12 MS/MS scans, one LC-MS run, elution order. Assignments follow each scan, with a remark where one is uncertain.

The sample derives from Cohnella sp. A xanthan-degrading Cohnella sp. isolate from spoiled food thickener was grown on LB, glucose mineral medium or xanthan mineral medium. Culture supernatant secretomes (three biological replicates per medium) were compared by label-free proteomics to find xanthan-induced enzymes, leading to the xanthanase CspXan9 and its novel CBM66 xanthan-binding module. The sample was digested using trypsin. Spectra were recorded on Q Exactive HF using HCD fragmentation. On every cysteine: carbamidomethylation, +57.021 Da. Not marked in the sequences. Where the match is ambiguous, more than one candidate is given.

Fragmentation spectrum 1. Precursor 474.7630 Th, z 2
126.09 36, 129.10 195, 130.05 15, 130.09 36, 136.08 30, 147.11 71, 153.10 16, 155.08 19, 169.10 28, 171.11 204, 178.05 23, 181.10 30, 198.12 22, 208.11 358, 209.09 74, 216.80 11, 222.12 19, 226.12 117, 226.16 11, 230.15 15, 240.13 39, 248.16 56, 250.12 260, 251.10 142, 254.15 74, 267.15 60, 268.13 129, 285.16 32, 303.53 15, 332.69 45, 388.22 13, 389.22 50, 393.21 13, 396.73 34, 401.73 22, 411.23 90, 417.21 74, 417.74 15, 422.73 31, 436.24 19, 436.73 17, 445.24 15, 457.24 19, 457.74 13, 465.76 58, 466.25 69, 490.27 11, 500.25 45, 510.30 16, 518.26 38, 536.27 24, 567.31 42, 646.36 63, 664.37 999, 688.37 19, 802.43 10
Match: (+42.01)-NKPGVYTK - highly likely, 90%
Calculated monoisotopic mass: 947.5076 Da; Explained intensity: 57%; Cleavages seen: 7 of 7; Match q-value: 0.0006; Order not fixed by the main ion series: none
Fragment annotation: 129.10 y1-H2O, 130.09 y1-NH3, 136.08 Imm-Y, 147.11 y1, 155.08 internal-PG, 226.16 internal-KP, 230.15 y2-H2O, 248.16 y2, 254.15 internal-PGV, 267.15 b2-H2O, 268.13 b2-NH3, 285.16 b2, 332.69 y6++, 388.22 y7-NH3++, 393.21 y3-H2O, 396.73 y7++, 411.23 y3, 417.21 internal-PGVY, 465.76 precursor-H2O++, 466.25 precursor-NH3++, 510.30 y4, 518.26 internal-PGVYT, 567.31 y5, 646.36 y6-H2O, 664.37 y6

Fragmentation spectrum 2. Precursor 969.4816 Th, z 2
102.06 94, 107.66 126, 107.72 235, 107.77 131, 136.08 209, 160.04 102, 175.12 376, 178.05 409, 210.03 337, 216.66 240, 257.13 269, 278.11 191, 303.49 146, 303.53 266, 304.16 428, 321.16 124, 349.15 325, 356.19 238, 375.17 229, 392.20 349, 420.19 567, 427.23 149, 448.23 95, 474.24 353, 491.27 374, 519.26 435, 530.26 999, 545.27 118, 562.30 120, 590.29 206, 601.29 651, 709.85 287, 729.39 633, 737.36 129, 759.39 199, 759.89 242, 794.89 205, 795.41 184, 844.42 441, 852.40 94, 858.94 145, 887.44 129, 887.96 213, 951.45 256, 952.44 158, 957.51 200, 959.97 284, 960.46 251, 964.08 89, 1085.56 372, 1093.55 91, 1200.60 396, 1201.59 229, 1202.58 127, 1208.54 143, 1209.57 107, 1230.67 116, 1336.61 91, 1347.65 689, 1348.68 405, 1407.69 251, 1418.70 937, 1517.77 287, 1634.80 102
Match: YGGAAVAFDQIDKAPEER as its M+1 isotope - almost certain, 99%
Calculated monoisotopic mass: 1935.9327 Da; Explained intensity: 68%; Cleavages seen: 16 of 17; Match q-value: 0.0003; Order not fixed by the main ion series: P15-E16
Fragment annotation: 102.06 Imm-E, 136.08 Imm-Y, 175.12 y1, 257.13 internal-GGAA, 278.11 b3, 304.16 y2, 321.16 a4, 349.15 b4, 392.20 a5, 420.19 b5, 519.26 b6, 530.26 y4, 562.30 a7, 590.29 b7, 601.29 y5, 709.85 y12++, 729.39 y6, 737.36 b8, 759.39 y13++, 759.89 y13++ iso1, 794.89 y14++, 844.42 y7, 852.40 b9, 858.94 y16++, 887.44 y17++, 957.51 y8, 959.97 precursor-H2O++, 960.46 precursor-NH3++, 1085.56 y9, 1093.55 b11, 1200.60 y10, 1208.54 b12, 1347.65 y11, 1407.69 b14, 1418.70 y12, 1517.77 y13

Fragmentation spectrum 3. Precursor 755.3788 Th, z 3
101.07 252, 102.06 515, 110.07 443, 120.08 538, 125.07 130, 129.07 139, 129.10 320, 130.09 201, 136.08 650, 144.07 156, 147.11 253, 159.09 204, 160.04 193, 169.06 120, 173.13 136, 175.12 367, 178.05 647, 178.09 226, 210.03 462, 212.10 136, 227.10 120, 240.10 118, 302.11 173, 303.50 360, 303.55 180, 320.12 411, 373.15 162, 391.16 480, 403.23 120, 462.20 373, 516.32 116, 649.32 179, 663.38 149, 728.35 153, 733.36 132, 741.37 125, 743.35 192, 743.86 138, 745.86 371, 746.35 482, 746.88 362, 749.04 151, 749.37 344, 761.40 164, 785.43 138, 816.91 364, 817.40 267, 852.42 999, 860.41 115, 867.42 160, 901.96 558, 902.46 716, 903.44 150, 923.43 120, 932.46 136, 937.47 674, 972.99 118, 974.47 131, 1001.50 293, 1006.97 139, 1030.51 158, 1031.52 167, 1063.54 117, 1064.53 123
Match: (+42.01)-YGGAAVAFDQIDKAPEERER - about even, 40%
Fragment annotation: 101.07 Imm-Q, 102.06 Imm-E, 120.08 Imm-F, 136.08 Imm-Y, 175.12 y1, 178.09 a1, 302.11 b3-H2O, 320.12 b3, 373.15 b4-H2O, 391.16 b4, 462.20 b5, 749.37 precursor-H2O+++, 816.91 y13++, 852.42 y14++, 901.96 y15++, 902.46 y15++ iso1, 937.47 y16++, 972.99 y17++, 1001.50 y18++

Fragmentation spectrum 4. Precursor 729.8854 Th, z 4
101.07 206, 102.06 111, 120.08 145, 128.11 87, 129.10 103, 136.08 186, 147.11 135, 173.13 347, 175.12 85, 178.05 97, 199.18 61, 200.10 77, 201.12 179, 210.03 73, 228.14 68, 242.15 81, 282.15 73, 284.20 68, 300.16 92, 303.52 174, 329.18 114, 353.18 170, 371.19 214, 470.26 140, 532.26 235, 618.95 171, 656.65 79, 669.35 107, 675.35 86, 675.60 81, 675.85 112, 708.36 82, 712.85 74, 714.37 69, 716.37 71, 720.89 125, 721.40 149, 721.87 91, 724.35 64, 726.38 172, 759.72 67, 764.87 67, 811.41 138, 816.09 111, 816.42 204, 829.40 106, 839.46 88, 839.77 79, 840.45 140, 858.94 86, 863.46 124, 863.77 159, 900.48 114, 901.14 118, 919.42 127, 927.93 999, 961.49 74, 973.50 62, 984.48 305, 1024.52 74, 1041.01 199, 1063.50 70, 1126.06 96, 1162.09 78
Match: SLQAAGLEVSMIKDVTPIPHN(+0.98)GCRPPK - highly likely, 90%
Calculated monoisotopic mass: 2915.4997 Da; Explained intensity: 35%; Cleavages seen: 11 of 26; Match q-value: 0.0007; Order not fixed by the main ion series: S1-L2, G6-E8, S10-I12, K13-I18, P19-H20, G22-P26
Fragment annotation: 101.07 Imm-Q, 102.06 Imm-E, 129.10 y1-H2O, 147.11 y1, 173.13 a2, 200.10 internal-AAG, 201.12 b2, 242.15 internal-AGL, 282.15 internal-GLE-H2O, 300.16 internal-GLE, 329.18 b3, 371.19 internal-AGLE, 532.26 y9++, 714.37 y6, 716.37 y19+++, 816.09 y22+++, 816.42 y22+++ iso1, 829.40 y7, 839.77 y23+++, 858.94 y15++, 863.46 y24+++, 1024.52 y18++, 1063.50 y9

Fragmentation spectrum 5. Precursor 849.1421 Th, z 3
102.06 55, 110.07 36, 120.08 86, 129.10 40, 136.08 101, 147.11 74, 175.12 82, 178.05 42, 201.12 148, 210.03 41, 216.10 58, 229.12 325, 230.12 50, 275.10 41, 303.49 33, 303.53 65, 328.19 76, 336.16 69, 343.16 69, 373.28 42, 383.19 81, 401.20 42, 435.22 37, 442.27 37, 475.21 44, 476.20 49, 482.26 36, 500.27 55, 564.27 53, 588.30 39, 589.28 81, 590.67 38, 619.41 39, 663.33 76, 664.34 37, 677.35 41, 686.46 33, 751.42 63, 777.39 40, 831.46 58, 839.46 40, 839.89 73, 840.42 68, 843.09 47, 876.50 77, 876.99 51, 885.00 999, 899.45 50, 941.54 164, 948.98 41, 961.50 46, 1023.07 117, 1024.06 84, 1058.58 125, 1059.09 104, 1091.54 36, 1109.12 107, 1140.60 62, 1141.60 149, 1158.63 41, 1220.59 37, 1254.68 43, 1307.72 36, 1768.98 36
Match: VEVTAYIPGIGHNLQEHSVVLIR as its M+1 isotope - highly likely, 90%
Calculated monoisotopic mass: 2543.3860 Da; Explained intensity: 56%; Cleavages seen: 9 of 22; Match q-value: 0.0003; Order not fixed by the main ion series: V1-E2, P8-I10, G11-H17, S18-I22
Fragment annotation: 102.06 Imm-E, 110.07 Imm-H, 136.08 Imm-Y, 175.12 y1, 201.12 a2, 229.12 b2, 328.19 b3, 336.16 internal-TAY, 401.20 internal-EVTA, 435.22 internal-VTAY, 482.26 b5-H2O, 500.27 b5, 663.33 b6, 686.46 y6, 751.42 y13++, 876.50 y16-NH3++, 885.00 y16++, 941.54 y17++, 1023.07 y18++, 1058.58 y19++, 1109.12 y20++, 1158.63 y21++, 1768.98 y16

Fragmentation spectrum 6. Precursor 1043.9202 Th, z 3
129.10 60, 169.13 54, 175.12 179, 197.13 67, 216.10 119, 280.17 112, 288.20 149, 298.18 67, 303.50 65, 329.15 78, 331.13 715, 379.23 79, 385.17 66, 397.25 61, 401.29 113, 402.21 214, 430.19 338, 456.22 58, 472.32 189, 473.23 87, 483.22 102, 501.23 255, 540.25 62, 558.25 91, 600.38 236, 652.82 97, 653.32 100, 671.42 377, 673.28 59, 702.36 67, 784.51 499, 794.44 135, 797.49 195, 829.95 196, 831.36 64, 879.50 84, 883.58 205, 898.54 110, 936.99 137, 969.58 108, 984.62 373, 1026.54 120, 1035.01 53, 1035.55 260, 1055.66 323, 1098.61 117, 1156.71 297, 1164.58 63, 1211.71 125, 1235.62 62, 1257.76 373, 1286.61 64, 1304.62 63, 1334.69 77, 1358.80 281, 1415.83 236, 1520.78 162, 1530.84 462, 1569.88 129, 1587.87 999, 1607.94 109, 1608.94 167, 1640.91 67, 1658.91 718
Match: KLGM(+15.99)TQVFAADGSVVPVTVIEATPNVVLQK as its M+2 isotope - about even, 60%
Fragment annotation: 129.10 y1-H2O, 652.82 b13-H2O++, 653.32 b13-NH3++, 702.36 b14-H2O++, 797.49 y7, 898.54 y8, 969.58 y9, 1098.61 y10, 1211.71 y11, 1235.62 b12, 1304.62 b13-H2O, 1520.78 b15, 1607.94 y15, 1608.94 y15 iso1

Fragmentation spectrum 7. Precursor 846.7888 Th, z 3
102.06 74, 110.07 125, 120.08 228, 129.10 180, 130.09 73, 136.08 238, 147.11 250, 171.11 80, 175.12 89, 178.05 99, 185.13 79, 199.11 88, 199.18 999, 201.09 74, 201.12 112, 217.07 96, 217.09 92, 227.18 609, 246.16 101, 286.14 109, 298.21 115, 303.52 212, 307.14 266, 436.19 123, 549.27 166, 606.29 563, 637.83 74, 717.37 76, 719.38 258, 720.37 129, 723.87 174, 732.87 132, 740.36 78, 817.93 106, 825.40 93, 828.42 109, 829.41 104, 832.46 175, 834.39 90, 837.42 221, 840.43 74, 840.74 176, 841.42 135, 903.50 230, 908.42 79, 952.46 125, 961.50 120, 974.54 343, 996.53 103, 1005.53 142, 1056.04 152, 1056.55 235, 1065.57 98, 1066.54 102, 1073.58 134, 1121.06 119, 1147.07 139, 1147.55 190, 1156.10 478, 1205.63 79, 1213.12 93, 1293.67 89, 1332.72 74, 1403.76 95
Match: IIAETGAGQHGVASATVAALLGLECK as its M+1 isotope - almost certain, 99%
Calculated monoisotopic mass: 2536.3319 Da; Explained intensity: 63%; Cleavages seen: 16 of 25; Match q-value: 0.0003; Order not fixed by the main ion series: G6-V12, S14-T16
Fragment annotation: 102.06 Imm-E, 110.07 Imm-H, 129.10 y1-H2O, 130.09 y1-NH3, 147.11 y1, 171.11 internal-VA, 185.13 internal-IA, 199.18 a2, 201.09 internal-AE, 201.12 internal-TV, 227.18 b2, 298.21 b3, 307.14 y2, 436.19 y3, 549.27 y4, 606.29 y5, 637.83 b14-H2O++, 719.38 y6, 723.87 b16-H2O++, 732.87 b16++, 817.93 b18++, 832.46 y7, 903.50 y8, 974.54 y9, 996.53 y21-H2O++, 1005.53 y21++, 1056.04 y22++, 1056.55 y22++ iso1, 1156.10 y24++, 1205.63 b13, 1332.72 y13, 1403.76 y14

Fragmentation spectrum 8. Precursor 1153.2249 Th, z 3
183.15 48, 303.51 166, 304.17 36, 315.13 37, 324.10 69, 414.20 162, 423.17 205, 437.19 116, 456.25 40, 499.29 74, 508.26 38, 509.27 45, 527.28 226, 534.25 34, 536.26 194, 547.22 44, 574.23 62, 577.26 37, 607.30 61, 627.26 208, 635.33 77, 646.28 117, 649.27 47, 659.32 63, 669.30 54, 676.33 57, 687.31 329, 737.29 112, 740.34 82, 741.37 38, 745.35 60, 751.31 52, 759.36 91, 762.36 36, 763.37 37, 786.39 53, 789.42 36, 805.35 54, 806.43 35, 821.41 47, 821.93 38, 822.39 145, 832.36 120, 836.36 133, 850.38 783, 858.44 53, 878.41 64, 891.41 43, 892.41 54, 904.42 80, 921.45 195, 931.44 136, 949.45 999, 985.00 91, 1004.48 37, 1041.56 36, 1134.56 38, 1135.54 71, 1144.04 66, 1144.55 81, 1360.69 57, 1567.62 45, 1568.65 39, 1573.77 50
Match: GIAIGHISPEAAEGGPIAFVEDGDM(+15.99)IELDMNNR as its M+3 isotope - about even, 55%
Fragment annotation: 534.25 y4, 649.27 y5, 762.36 y6, 891.41 y7, 892.41 y7 iso1, 1004.48 y8, 1360.69 b15

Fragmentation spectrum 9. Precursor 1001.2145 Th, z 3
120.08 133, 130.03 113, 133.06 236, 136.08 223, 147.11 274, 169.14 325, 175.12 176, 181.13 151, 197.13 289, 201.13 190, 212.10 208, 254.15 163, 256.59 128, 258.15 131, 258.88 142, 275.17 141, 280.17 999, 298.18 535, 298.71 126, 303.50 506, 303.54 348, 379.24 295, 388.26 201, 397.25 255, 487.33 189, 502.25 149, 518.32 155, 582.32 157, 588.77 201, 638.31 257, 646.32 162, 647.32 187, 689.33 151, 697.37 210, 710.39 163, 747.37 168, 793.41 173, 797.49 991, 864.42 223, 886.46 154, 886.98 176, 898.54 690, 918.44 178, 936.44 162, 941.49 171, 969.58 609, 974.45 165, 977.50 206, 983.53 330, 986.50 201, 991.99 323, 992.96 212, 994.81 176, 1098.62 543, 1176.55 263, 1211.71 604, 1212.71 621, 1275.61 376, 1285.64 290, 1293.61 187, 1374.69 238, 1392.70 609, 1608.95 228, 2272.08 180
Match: LGM(+15.99)TQVFAADGSVVPVTVIEATPNVVLQK as its M+2 isotope - highly likely, 90%
Calculated monoisotopic mass: 2998.6049 Da; Explained intensity: 52%; Cleavages seen: 14 of 28; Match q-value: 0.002; Order not fixed by the main ion series: L1-V6, A9-V13, P15-V18, P23-V25
Fragment annotation: 120.08 Imm-F, 147.11 y1, 254.15 b3-CH4SO, 258.15 y2-NH3, 275.17 y2, 280.17 internal-PVT-H2O, 298.18 internal-PVT, 388.26 y3, 397.25 internal-VPVT, 487.33 y4, 582.32 b6-CH4SO, 646.32 b6, 793.41 b7, 797.49 y7, 864.42 b8, 898.54 y8, 918.44 b9-NH3, 969.58 y9, 986.50 b10-CH4SO, 1098.62 y10, 1176.55 b12-H2O, 1211.71 y11, 1275.61 b13-H2O, 1293.61 b13, 1374.69 b14-H2O, 1392.70 b14

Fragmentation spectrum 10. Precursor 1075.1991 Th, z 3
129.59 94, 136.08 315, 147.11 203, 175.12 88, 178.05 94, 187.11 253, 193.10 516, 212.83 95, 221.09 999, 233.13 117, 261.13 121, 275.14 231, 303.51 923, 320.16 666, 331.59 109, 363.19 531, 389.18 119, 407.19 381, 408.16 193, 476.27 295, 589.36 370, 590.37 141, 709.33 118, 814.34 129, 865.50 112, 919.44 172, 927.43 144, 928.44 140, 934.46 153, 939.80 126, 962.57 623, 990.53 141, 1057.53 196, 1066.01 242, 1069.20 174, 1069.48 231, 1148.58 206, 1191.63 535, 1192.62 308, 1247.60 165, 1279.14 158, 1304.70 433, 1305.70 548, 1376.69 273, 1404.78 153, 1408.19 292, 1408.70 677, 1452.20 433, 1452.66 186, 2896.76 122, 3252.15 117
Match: GYVSPYM(+15.99)ITDTDKMEAVLDN(+0.98)PYILITDK as its M+1 isotope - highly likely, 85%
Calculated monoisotopic mass: 3221.5400 Da; Explained intensity: 61%; Cleavages seen: 14 of 27; Order not fixed by the main ion series: G1-Y2, P5-M7, T9-A16, D19-N20, Y22-I23, T26-D27
Fragment annotation: 136.08 Imm-Y, 147.11 y1, 187.11 internal-VS, 193.10 a2, 221.09 b2, 233.13 internal-PY-CO, 261.13 internal-PY, 320.16 b3, 363.19 y3, 389.18 b4-H2O, 407.19 b4, 476.27 y4, 589.36 y5, 814.34 b7, 865.50 y7, 927.43 b8, 962.57 y8, 1069.20 precursor-NH3+++, 1148.58 y20++, 1192.62 y10, 1305.70 y11, 1376.69 y24-CH4SO++, 1404.78 y12, 1408.70 y24++, 1452.20 y25++

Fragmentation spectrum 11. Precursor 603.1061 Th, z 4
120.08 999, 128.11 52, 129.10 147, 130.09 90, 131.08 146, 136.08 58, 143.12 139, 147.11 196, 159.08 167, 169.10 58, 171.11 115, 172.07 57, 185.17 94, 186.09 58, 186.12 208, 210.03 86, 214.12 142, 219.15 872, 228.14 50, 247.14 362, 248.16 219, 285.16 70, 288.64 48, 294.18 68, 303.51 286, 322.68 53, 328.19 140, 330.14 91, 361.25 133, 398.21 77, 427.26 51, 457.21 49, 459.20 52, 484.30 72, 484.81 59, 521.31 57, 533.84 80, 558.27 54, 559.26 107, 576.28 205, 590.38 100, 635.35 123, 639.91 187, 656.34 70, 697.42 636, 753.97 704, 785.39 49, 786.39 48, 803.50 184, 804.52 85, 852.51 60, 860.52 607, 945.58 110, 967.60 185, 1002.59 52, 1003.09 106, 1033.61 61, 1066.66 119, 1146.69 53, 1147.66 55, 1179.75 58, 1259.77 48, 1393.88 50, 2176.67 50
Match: FVSANGINVLDVLVHDKLIITK as its M+1 isotope - almost certain, 99%
Calculated monoisotopic mass: 2407.3839 Da; Explained intensity: 82%; Cleavages seen: 15 of 21; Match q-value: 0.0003; Order not fixed by the main ion series: F1-V2, S3-A4, H15-I19
Fragment annotation: 120.08 Imm-F, 129.10 y1-H2O, 130.09 y1-NH3, 131.08 internal-SA-CO, 143.12 internal-GI-CO, 147.11 y1, 159.08 internal-SA, 171.11 internal-GI, 172.07 internal-NG, 186.09 internal-AN, 186.12 internal-NV-CO, 214.12 internal-NV, 219.15 a2, 228.14 internal-IN, 247.14 b2, 248.16 y2, 285.16 internal-NGI, 328.19 internal-VLD, 330.14 internal-SANG, 361.25 y3, 427.26 internal-VLDV, 484.30 y8++, 533.84 y9++, 558.27 b6-H2O, 559.26 b6-NH3, 576.28 b6, 590.38 y10++, 639.91 y11++, 697.42 y12++, 753.97 y13++, 785.39 b8-H2O, 786.39 b8-NH3, 803.50 y14++, 860.52 y15++, 945.58 y17++, 967.60 y8, 1002.59 y18++, 1003.09 y18++ iso1, 1066.66 y9, 1179.75 y10

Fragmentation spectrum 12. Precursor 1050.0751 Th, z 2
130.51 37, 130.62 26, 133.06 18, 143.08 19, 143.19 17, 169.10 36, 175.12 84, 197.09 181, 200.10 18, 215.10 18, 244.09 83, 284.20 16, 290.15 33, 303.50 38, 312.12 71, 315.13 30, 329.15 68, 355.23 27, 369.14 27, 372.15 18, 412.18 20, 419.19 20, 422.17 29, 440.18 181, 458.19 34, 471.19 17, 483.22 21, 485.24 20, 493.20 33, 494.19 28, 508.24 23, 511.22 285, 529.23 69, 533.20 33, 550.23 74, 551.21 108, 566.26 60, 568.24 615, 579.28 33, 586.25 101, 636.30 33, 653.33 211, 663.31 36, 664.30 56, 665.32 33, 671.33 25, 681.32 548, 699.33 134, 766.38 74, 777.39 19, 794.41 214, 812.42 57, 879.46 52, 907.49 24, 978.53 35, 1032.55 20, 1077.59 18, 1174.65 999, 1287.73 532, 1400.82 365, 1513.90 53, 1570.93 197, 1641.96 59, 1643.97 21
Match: (+42.01)-TADQAGLIIPVVITVFEDR - about even, 40%
Fragment annotation: 175.12 y1, 197.09 b2-H2O, 200.10 internal-QA, 215.10 b2, 244.09 internal-DQ, 284.20 internal-GLI, 290.15 y2, 312.12 b3-H2O, 315.13 internal-ADQ, 355.23 internal-AGLI, 372.15 internal-DQAG, 419.19 y3, 440.18 b4-H2O, 458.19 b4, 511.22 b5-H2O, 529.23 b5, 566.26 y4, 568.24 b6-H2O, 586.25 b6, 671.33 a7, 681.32 b7-H2O, 699.33 b7, 766.38 y6, 794.41 b8-H2O, 812.42 b8, 879.46 y7, 907.49 b9-H2O, 978.53 y8, 1077.59 y9, 1174.65 y10, 1287.73 y11, 1400.82 y12, 1513.90 y13, 1570.93 y14, 1641.96 y15